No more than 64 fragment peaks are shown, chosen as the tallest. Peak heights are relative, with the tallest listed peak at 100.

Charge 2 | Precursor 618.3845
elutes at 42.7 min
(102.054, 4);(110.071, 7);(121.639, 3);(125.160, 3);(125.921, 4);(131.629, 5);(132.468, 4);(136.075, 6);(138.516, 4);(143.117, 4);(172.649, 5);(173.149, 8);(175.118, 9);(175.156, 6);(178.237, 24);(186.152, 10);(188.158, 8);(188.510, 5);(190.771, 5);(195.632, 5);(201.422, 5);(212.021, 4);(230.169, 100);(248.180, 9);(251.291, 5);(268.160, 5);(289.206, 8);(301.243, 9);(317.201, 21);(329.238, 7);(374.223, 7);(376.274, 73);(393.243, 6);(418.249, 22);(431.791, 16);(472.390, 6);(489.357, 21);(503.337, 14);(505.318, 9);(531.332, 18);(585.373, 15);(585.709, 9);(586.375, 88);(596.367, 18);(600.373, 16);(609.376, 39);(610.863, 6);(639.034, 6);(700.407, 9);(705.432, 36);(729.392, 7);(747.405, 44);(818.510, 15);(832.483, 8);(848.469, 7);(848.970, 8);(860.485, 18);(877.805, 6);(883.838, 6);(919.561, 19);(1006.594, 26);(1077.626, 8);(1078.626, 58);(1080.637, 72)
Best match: (tmt)-STISEIK(tmt), probability 98%
Mods: a TMT 6/10/11-plex tag on the N-terminus and a TMT 6/10/11-plex tag on K7; Chemical formula: C49[13C]8H100N10[15N]2O17; Cleavages seen: 5 of 6; From protein: Golgi apparatus protein 1 (GLG1, A0ABI7W0W0); Precursor neutral mass: 1234.754 Da; Residues whose order the peaks leave open: S4-E5
Fragment ions: 102.054 imm(E); 230.169 cleaved tag; 289.206 a1; 317.201 b1; 376.274 y1; 418.249 b2; 489.357 y2; 503.337 a3; 531.332 b3; 609.376 precursor-H2O++; 705.432 y4; 729.392 b5-H2O; 747.405 b5; 818.510 y5; 860.485 b6; 919.561 y6

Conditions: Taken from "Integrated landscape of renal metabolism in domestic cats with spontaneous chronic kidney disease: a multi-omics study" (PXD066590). The sample originates from Felis catus. Experimental condition: material: kidney cortex. Peptides were generated by digestion with trypsin. Measurements were performed with Orbitrap Fusion Lumos as the instrument.